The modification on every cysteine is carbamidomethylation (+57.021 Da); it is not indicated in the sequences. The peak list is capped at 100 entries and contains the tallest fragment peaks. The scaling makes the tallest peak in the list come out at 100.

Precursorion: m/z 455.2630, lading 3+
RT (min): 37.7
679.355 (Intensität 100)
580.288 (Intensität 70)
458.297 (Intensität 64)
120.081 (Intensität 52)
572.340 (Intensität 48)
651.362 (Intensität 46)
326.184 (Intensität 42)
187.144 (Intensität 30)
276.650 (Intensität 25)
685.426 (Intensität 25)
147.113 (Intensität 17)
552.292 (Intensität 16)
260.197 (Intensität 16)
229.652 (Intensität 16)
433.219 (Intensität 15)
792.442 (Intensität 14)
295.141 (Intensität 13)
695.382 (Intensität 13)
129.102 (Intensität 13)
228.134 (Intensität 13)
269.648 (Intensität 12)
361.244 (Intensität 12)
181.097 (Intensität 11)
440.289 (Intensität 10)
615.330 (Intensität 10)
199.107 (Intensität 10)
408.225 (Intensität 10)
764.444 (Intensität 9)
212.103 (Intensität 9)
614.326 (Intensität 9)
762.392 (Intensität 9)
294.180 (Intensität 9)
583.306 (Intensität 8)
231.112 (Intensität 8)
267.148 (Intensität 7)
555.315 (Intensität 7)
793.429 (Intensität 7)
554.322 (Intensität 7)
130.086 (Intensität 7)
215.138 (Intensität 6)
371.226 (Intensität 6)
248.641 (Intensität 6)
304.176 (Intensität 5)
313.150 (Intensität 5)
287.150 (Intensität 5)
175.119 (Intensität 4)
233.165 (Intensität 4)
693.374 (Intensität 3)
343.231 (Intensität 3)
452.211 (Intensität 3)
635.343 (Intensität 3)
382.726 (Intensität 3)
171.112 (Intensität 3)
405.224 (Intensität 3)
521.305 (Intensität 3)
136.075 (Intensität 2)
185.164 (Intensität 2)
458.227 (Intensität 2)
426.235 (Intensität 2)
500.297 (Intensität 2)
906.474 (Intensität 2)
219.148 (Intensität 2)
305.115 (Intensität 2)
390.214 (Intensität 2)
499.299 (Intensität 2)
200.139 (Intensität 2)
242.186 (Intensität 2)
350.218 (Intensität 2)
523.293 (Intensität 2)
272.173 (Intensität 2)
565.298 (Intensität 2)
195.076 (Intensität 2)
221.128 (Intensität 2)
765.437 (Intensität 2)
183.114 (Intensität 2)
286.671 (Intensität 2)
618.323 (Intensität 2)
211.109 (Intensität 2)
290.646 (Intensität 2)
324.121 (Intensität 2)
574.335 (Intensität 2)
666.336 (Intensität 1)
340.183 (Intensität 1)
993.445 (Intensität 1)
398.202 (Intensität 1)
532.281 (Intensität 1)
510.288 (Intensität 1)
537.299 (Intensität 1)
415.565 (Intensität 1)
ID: FREFVINPTIK
Confidence in the match: 99%
Lower-ranked matches: n/a
Modifications: none
Elemental formula: C65H102N16O16
Intensity explained: 73%
Bonds covered: 9 of 10
Source protein: Oligomycin sensitivity conferral protein (PSYICH_LOCUS4849, A0A9P0CPJ2)
Protein positions: 70-80
Organism: Psylliodes chrysocephalus
Precursor neutral mass: 1362.767 Da
Order not fixed by the main ion series: F1-R2
Assigned peaks: 679.355 -> b(5), 580.288 -> b(4), 458.297 -> y(4), 120.081 -> immonium F, 572.340 -> y(5), 651.362 -> a(5), 187.144 -> int TI-CO, 685.426 -> y(6), 147.113 -> y(1), 552.292 -> a(4), 260.197 -> y(2), 229.652 -> y(4) 2+, 433.219 -> b(3), 792.442 -> b(6), 295.141 -> int NPT-H2O, 129.102 -> y(1)-H2O, 228.134 -> int IN, 361.244 -> y(3), 181.097 -> int PT-H2O, 440.289 -> y(4)-H2O, 199.107 -> int PT, 764.444 -> a(6), 212.103 -> int NP, 555.315 -> y(5)-NH3, 130.086 -> y(1)-NH3, 215.138 -> int TI, 304.176 -> b(2), 313.150 -> int NPT, 287.150 -> b(2)-NH3, 343.231 -> y(3)-H2O, 171.112 -> int PT-CO, 405.224 -> a(3), 426.235 -> int INPT, 906.474 -> b(7), 200.139 -> int IN-CO, 242.186 -> y(2)-H2O, 286.671 -> y(5) 2+, 290.646 -> b(4) 2+, 340.183 -> b(5) 2+

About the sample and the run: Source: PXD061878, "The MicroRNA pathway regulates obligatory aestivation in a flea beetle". The specimen is from Psylliodes chrysocephalus. Experimental condition: material: whole body, adult females (pool of 4). The protease here was trypsin. Which instrument and fragmentation? Q Exactive and HCD.